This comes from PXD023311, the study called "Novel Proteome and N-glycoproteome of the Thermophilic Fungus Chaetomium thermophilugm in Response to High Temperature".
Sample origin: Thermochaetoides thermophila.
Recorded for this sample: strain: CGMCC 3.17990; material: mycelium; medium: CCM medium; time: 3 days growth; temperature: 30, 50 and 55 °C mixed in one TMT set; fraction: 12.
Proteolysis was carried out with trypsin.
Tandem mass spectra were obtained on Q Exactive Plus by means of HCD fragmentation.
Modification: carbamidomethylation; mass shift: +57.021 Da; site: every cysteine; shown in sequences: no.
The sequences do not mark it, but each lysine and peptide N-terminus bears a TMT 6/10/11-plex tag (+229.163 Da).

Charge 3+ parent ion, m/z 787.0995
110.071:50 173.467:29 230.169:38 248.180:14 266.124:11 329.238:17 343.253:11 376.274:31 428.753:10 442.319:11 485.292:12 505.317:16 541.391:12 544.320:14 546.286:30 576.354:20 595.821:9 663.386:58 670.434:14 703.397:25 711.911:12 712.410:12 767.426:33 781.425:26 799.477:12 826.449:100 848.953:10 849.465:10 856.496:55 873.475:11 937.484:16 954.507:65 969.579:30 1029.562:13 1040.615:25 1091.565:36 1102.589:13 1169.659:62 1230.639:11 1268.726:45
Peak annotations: y1 (376.274), y2 (505.317), y3 (576.354), y4 (663.386), y5 (826.449), y6 (954.507), y7 (1091.565), y7^2 (546.286), y8^2 (595.821), b1 (329.238), b2 (442.319), b3 (541.391), b4 (670.434), b5 (799.477), b6 (856.496), b7 (969.579), b8 (1040.615), b9 (1169.659), b10 (1268.726), b11^2 (703.397), b12^2 (767.426), b13^2 (848.953), y6-17 (937.484), p-17^3 (781.425), HQ internal (266.124), Imm-H (110.071), whole tag (230.169)
Candidate peptides: {"VLVEEGLAEVHQYSAEK": 0.99}
Error: -3.0 ppm | Matched intensity: 83% | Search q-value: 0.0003